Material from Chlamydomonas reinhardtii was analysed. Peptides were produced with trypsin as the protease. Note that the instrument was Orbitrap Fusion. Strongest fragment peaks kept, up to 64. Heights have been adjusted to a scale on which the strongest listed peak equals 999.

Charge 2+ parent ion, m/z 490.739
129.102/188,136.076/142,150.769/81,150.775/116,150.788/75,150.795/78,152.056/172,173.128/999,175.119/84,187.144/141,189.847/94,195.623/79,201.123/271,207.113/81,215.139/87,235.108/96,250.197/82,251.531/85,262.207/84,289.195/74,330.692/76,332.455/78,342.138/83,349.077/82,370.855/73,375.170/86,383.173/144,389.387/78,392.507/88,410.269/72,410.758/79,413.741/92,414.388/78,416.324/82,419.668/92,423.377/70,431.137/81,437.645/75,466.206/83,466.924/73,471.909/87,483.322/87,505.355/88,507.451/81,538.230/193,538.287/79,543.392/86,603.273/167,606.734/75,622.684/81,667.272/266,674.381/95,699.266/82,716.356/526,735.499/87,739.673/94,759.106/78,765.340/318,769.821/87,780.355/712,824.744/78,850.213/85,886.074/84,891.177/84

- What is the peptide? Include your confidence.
  TVLEDM(+15.99)TR
ID confidence: very high, 98%

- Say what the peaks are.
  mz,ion
173.13,a(2)
175.12,y(1)
201.12,b(2)
538.23,y(4)
603.27,y(5)-CH4SO
667.27,y(5)
716.36,y(6)-CH4SO
780.36,y(6)